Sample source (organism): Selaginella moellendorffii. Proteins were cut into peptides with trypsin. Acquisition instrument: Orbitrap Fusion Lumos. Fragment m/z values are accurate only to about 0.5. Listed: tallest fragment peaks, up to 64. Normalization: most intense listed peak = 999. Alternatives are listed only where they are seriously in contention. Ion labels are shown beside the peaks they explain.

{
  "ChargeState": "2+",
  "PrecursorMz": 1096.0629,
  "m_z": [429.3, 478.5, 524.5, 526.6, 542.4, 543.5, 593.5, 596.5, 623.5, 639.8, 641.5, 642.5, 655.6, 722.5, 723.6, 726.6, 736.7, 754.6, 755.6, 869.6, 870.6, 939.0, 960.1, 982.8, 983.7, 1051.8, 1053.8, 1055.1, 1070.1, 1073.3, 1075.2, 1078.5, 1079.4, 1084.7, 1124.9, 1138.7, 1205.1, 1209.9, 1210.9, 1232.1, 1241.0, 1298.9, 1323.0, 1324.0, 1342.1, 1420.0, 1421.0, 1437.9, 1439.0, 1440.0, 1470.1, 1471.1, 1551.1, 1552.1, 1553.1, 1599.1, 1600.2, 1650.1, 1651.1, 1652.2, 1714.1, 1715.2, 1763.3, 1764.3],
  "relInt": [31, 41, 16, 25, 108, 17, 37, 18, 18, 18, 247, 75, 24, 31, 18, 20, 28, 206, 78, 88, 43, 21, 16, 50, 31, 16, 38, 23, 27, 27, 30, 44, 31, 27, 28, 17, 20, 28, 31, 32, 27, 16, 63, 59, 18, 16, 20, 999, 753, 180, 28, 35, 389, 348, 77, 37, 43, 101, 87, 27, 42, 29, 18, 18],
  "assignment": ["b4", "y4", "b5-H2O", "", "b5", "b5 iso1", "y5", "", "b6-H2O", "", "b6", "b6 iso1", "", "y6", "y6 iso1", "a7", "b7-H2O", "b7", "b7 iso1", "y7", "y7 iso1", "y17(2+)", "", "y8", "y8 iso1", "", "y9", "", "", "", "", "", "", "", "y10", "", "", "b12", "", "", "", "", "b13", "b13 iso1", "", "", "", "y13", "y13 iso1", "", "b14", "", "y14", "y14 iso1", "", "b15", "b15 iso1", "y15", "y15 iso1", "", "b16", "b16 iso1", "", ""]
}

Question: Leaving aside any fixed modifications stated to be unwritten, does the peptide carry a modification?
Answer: The answer is no.

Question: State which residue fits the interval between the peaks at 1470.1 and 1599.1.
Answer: Observed 129.0, residue mass 129.0, matched to glutamate (E).

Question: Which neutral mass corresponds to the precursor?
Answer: Evaluating 2 × (m/z − 1.00728) gives 2190.111 Da.

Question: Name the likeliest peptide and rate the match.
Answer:
  DAELLVLPTDAALFEDPSFK	99%

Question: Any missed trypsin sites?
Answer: The peptide contains none.